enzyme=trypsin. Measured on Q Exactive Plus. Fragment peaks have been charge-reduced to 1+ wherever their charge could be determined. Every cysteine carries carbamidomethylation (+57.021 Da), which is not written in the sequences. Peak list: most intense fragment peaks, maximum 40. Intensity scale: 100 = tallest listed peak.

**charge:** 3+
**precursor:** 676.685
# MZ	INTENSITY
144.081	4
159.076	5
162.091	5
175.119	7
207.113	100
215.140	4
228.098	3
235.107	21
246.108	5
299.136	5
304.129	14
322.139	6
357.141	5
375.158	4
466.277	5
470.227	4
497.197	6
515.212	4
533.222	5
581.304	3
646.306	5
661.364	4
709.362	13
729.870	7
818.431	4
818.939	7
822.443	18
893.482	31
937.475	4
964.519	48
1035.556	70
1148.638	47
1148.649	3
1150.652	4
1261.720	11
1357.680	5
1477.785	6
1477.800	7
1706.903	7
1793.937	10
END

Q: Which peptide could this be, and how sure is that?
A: SFSASASEILAAAIQDYKR (secure, 99%)

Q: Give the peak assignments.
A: 159.076 -> internal SA, 175.119 -> y1, 207.113 -> a2, 228.098 -> internal SAS-18, 235.107 -> b2, 246.108 -> internal SAS, 304.129 -> b3-18, 322.139 -> b3, 466.277 -> y3, 581.304 -> y4, 709.362 -> y5, 818.431 -> y15^2, 818.939 -> y15^2 iso1, 822.443 -> y6, 893.482 -> y7, 964.519 -> y8, 1035.556 -> y9, 1148.638 -> y10, 1261.720 -> y11, 1477.800 -> y13, 1706.903 -> y16, 1793.937 -> y17